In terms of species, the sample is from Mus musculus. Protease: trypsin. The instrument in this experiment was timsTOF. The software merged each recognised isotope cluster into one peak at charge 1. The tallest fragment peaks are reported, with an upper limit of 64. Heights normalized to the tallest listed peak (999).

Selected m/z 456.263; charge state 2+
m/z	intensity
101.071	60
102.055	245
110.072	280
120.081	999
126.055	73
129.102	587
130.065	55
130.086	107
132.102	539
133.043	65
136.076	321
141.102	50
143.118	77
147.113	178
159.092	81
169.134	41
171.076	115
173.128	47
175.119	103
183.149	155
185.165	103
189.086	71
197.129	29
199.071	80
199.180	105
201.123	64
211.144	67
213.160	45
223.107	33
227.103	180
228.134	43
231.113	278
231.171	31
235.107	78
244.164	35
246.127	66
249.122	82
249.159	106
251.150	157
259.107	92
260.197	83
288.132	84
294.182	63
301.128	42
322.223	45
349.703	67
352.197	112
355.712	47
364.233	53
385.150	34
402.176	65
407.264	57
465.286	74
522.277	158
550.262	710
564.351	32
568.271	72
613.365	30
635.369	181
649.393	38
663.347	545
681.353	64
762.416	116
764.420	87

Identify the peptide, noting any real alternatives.
1. IHTLVESL (probable, 95%)

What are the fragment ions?
y1 +L 132.102
b2 +IH 251.150
b3 +T 352.197
b4 +L 465.286
b5 +V 564.351
y2-H2O 201.123
b7-H2O 762.416
Imm-E 102.055
Imm-H 110.072

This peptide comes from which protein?
Intermembrane lipid transfer protein VPS13B (Vps13b, Q80TY5), residues 255 to 262.